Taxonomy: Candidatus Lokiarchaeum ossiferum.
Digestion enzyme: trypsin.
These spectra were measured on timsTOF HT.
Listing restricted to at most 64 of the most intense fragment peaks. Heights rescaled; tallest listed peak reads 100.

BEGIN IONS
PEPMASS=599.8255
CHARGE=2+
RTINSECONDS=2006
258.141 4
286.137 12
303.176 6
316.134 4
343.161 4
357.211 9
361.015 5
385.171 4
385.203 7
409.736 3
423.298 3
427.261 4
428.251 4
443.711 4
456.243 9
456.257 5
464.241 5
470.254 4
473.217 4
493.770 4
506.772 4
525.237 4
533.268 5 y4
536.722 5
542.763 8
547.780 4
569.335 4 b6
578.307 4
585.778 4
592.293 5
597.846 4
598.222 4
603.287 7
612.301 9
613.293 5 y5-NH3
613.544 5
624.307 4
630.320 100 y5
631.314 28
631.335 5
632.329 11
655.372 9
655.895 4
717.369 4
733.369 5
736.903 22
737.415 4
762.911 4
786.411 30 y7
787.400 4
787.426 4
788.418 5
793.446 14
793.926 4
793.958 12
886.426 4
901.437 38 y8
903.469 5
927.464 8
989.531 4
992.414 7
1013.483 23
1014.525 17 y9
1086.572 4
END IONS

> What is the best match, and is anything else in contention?
IALDGVPQETR (99%)

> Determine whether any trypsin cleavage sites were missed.
None.

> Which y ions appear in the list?
y4, y5, y7, y8 and y9.

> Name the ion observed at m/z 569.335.
The ion b6 accounts for m/z 569.335: the first 6 residues (IALDGV), charge 1+.